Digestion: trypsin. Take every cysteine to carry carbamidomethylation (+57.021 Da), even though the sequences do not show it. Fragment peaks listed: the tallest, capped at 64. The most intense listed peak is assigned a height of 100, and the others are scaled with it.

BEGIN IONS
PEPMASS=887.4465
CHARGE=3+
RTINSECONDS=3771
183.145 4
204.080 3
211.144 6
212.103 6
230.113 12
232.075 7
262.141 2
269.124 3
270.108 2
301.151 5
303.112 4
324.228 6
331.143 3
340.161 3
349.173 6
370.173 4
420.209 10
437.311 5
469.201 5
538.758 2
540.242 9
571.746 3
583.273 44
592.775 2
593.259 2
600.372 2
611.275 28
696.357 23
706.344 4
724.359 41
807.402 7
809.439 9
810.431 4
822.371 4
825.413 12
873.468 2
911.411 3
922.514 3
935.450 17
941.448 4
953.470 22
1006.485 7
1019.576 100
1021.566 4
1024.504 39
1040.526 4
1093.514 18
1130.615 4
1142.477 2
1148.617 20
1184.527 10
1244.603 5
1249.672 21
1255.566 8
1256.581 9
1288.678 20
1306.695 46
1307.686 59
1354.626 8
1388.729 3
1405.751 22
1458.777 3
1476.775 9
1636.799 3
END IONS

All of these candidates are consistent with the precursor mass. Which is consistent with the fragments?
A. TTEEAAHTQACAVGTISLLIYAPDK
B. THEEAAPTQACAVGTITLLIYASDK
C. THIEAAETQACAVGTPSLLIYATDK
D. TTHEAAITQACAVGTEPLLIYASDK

Option D, TTHEAAITQACAVGTEPLLIYASDK.

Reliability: 0.99
Ion assignments: {"204.080": "internal AC-28", "211.144": "internal PL", "212.103": "internal TQ-18", "230.113": "internal TQ", "232.075": "internal AC", "262.141": "y2", "301.151": "internal TQA", "303.112": "internal ACA", "324.228": "internal PLL", "331.143": "internal CAV", "340.161": "b3", "349.173": "y3", "420.209": "y4", "437.311": "internal PLLI", "469.201": "b4", "540.242": "b5", "583.273": "y5", "592.775": "b11^2", "593.259": "b6-18", "600.372": "internal PLLIY", "611.275": "b6", "696.357": "y6", "706.344": "b14^2", "724.359": "b7", "807.402": "b8-18", "809.439": "y7", "825.413": "b8", "922.514": "y8", "935.450": "b9-18", "953.470": "b9", "1006.485": "b10-18", "1019.576": "y9", "1024.504": "b10", "1130.615": "y10-18", "1148.617": "y10", "1184.527": "b11", "1249.672": "y11", "1255.566": "b12", "1288.678": "y12-18", "1306.695": "y12", "1354.626": "b13", "1388.729": "y13-17", "1405.751": "y13", "1458.777": "y14-18", "1476.775": "y14", "1636.799": "y15"}